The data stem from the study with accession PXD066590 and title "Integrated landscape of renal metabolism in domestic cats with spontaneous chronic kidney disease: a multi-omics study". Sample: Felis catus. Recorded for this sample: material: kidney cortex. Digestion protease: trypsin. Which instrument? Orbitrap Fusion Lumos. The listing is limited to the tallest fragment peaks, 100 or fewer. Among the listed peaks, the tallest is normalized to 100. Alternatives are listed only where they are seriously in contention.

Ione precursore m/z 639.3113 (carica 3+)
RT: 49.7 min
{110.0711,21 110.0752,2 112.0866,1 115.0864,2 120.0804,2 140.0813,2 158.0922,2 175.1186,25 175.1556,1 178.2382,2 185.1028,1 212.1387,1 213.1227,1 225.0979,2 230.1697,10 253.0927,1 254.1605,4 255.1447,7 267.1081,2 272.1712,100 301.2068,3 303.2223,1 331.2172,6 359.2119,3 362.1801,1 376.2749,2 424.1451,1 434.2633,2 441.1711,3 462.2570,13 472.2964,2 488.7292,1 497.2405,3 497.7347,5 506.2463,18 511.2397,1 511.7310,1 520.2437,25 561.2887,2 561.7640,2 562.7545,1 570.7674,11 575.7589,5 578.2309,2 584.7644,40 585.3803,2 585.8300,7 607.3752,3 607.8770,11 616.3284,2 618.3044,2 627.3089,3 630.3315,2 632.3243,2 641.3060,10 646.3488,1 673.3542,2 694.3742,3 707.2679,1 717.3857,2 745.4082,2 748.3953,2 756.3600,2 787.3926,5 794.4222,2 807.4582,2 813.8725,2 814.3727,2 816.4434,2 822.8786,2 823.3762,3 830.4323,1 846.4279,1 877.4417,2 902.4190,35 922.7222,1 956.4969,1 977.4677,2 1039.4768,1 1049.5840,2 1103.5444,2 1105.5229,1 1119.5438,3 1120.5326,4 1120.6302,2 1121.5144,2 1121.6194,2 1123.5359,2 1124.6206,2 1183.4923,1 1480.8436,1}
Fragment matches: 175.1186 y1 | 272.1712 y2 | 748.3953 y6 | 877.4417 y7 | 331.2172 b1 | 462.2570 b2 | 616.3284 b4 | 673.3542 b5 | 787.3926 b6 | 902.4190 b7 | 1039.4768 b8 | 520.2437 b8(2+) | 584.7644 b9(2+) | 641.3060 b10(2+) | 822.8786 b13(2+) | 158.0922 y1-17 | 254.1605 y2-18 | 255.1447 y2-17 | 511.2397 b8-18(2+) | 511.7310 b8-17(2+) | 575.7589 b9-18(2+) | 756.3600 b12-18(2+) | 813.8725 b13-18(2+) | 303.2223 a1 | 434.2633 a2 | 225.0979 int. DH-28 | 253.0927 int. DH | 267.1081 int. HE | 441.1711 int. PGGND | 578.2309 int. PGGNDH | 110.0711 immonium H | 112.0866 immonium R-17 | 120.0804 immonium F | 230.1697 whole tag | 814.3727 b13-18(2+) iso1 | 823.3762 b13(2+) iso1
Possible peptides:
1. (tmt)-TMPGGNDHEIFTDPR: very high, 99%
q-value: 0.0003
Source protein: Phosphomannomutase (PMM2, A0ABI7WP65)
Position in protein: 211-225
Residues whose order the peaks leave open: P3-G4, F11-D13